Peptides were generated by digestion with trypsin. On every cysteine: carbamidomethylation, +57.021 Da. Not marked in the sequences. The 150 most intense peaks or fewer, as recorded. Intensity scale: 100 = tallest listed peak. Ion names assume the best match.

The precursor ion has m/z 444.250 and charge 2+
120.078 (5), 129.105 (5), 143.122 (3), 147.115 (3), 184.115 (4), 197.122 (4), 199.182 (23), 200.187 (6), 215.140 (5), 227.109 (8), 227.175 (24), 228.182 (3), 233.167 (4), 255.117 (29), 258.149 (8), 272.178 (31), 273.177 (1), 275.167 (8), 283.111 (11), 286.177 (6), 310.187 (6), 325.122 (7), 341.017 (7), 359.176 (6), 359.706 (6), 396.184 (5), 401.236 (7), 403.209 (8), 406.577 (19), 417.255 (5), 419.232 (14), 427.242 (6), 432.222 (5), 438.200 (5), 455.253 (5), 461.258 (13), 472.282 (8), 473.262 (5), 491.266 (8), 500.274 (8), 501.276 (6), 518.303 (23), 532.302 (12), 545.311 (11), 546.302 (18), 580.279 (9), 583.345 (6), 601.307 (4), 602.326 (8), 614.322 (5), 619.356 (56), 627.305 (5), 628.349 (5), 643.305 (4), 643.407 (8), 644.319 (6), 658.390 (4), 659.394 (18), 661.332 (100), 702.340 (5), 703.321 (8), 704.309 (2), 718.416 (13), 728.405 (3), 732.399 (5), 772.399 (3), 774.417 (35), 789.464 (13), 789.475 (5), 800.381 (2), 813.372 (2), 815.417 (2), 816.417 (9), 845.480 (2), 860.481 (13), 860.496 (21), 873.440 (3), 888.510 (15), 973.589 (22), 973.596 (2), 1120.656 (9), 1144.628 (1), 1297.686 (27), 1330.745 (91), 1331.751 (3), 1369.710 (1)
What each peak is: 147.115 y1 +K, 275.167 y2 +Q, 461.258 y3 +W, 532.302 y4 +A, 661.332 y5 +E, 774.417 y6 +L, 227.175 b2 +LL, 427.242 b4 +EA, 129.105 y1-H2O, 258.149 y2-NH3, 643.305 y5-H2O, 644.319 y5-NH3, 199.182 a2, 200.187 a2 13C, 228.182 b2 13C
Proposed sequence: LLEAWQK (prob. 99%)
Mods: none | Explained intensity: 26% | Backbone bonds with an ion: 6 of 6 | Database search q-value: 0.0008 | Residues whose order the peaks leave open: none
Probable co-eluting peptide: NPFLAAVTTNRK (3+, m/z 444.58): 359.176 b3, 417.255 y3, 518.303 y4, 614.322 b6, 619.356 y5, 718.416 y6, 789.464 y7, 860.496 y8, 973.589 y9, 1120.656 y10